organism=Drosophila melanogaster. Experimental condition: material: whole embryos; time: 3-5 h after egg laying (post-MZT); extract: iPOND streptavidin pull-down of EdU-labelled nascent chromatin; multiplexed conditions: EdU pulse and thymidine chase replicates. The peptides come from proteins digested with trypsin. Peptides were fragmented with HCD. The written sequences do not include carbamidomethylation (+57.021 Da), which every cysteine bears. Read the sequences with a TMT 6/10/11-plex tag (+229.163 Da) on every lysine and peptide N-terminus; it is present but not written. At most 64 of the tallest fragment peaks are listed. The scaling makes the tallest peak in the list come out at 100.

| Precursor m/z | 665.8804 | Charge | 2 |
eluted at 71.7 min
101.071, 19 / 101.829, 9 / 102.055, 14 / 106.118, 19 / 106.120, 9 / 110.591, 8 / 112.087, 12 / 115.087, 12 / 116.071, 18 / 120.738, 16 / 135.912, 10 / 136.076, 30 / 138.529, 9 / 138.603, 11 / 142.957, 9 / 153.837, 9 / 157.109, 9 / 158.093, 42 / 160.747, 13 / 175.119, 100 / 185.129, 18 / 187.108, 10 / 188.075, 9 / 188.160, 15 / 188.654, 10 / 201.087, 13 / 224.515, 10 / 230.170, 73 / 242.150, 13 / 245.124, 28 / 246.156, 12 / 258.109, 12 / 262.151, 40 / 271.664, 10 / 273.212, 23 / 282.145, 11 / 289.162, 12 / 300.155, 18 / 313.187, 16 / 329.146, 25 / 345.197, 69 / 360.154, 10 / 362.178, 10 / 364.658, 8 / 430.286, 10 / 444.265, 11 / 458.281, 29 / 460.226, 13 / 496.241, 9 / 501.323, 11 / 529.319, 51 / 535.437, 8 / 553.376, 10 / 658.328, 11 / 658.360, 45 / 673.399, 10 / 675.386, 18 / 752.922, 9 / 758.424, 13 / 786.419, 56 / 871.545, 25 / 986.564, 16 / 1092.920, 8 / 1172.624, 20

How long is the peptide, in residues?
10 residues.

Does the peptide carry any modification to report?
Negative.

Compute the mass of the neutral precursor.
The neutral mass is 1329.746 Da, from (m/z − 1.00728) × 2.

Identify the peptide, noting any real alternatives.
DLAEQLAVSR (high, 99%)

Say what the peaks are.
175.119 is y(1); 230.170 is whole tag; 345.197 is b(1); 786.419 is b(5); 529.319 is b(3); 658.360 is b(4); 158.093 is y(1)-NH3; 262.151 is y(2); 458.281 is b(2); 245.124 is y(2)-NH3; 329.146 is internal AEQ; 101.071 is Imm-Q; 185.129 is internal LA; 313.187 is internal QLA; 986.564 is y(9); 102.055 is Imm-E; 758.424 is a(5); 242.150 is internal QL; 201.087 is internal AE; 258.109 is internal EQ; 112.087 is Imm-R-NH3; 501.323 is a(3); 430.286 is a(2); 673.399 is y(6); 187.108 is internal VS; 157.109 is y(1)-H2O

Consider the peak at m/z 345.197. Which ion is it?
At m/z 345.197 the ion is b(1), which denotes the first residue (D), charge 1+.